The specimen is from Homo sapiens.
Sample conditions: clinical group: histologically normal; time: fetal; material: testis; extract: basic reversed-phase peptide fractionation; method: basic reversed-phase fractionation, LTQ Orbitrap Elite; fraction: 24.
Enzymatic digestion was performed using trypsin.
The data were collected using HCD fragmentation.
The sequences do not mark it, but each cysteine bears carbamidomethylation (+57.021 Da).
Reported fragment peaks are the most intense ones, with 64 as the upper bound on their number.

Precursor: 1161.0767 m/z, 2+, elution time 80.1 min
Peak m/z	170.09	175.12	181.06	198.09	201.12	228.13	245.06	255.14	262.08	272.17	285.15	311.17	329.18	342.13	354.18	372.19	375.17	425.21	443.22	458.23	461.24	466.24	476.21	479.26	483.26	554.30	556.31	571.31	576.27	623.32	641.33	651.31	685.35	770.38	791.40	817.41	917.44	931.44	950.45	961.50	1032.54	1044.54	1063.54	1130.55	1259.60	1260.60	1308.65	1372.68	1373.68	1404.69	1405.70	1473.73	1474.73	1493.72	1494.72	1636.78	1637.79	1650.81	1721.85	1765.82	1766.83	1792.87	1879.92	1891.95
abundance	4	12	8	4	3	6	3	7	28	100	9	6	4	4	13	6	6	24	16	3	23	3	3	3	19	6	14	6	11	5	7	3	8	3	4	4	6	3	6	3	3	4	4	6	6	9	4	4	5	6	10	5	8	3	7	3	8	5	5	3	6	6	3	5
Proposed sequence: (carb)-ALGSAIEYTIENVFESAPNPR - confident
Modifications: carbamylation on the N-terminus; Elemental formula: C102H157N27O35; Calculated mass: 2320.1335 Da; Observed mass: 2320.139 Da; Stretches of unproven order: A1-L2, N12-V13, P18-N19
Peaks accounted for:
y2: 272.17
b5-H2O: 425.21
y4: 483.26
b5: 443.22
b6: 556.31
b4-H2O: 354.18
y1: 175.12
b3: 285.15
y11 isotope: 1260.60
b7: 685.35
y13 isotope: 1474.73
y6: 641.33
y2-NH3: 255.14
b4: 372.19
y5: 554.30
y11: 1259.60
y10: 1130.55
y8: 917.44
b2: 228.13
b13: 1404.69
y6-H2O: 623.32
y13: 1473.73
y12 isotope: 1373.68
y12: 1372.68
b10-H2O: 1044.54
internal LGSA: 329.18
b9-H2O: 931.44
y7: 770.38
y14: 1636.78
internal TIEN: 458.23
y15: 1765.82
y4-NH3: 466.24
Probable second peptide in the scan: DLNPEDFWEIIGELGDGAFGK, 2+, precursor 1161.55. Ions: y5 479.26, y7 651.31, y10 950.45, y11 1063.54